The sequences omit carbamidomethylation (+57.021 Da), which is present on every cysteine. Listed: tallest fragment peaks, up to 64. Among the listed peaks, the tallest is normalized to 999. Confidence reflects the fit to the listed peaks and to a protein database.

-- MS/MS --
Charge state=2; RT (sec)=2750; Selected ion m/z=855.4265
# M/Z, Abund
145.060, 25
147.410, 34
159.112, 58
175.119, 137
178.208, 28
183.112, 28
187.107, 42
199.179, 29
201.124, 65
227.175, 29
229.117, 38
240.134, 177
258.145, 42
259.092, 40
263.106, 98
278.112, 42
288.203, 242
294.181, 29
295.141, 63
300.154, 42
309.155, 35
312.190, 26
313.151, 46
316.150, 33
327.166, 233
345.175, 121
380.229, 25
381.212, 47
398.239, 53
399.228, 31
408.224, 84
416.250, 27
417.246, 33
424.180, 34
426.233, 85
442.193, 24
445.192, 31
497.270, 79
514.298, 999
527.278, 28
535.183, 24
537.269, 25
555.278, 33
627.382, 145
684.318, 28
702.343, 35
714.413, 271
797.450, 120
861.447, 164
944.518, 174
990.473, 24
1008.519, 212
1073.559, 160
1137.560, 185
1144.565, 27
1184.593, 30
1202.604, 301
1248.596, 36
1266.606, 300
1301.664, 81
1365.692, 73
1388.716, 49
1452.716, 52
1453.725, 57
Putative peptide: GSLSVEEFM(ox)SLPELR
P(correct): 0.99
Competing matches: none found
Chemical formula: C74H120N18O26S
Calculated monoisotopic mass: 1708.8342 Da
Precursor mass error: +2.5 ppm
Matched intensity: 82%
Measured neutral mass: 1708.838 Da
Cleavage: one end was not made by the enzyme
Stretches of unproven order: G1-S2
Peak identities: 145.06 b2 | 159.11 internal-SV-CO | 175.12 y1 | 183.11 internal-SL-H2O | 187.11 internal-SV | 201.12 internal-SL | 229.12 internal-VE | 240.13 b3-H2O | 258.15 b3 | 259.09 internal-EE | 288.20 y2 | 316.15 internal-SVE | 327.17 b4-H2O | 345.18 b4 | 399.23 y3-H2O | 417.25 y3 | 426.23 b5-H2O | 445.19 internal-SVEE | 497.27 y4-NH3 | 514.30 y4 | 555.28 b6-H2O | 627.38 y5 | 684.32 b7-H2O | 714.41 y6 | 797.45 y7-CH4SO | 861.45 y7 | 944.52 y8-CH4SO | 1008.52 y8 | 1073.56 y9-CH4SO | 1137.56 y9 | 1202.60 y10-CH4SO | 1248.60 y10-H2O | 1266.61 y10 | 1301.66 y11-CH4SO | 1388.72 y12-CH4SO | 1452.72 y12 | 1453.73 y12 isotope

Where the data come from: Conditions of this sample: run type: standard; material: synthetic tryptic peptide pool. The spectra come from Orbitrap Fusion ETD, and fragmentation was by HCD. These are synthetic peptides, not a digest.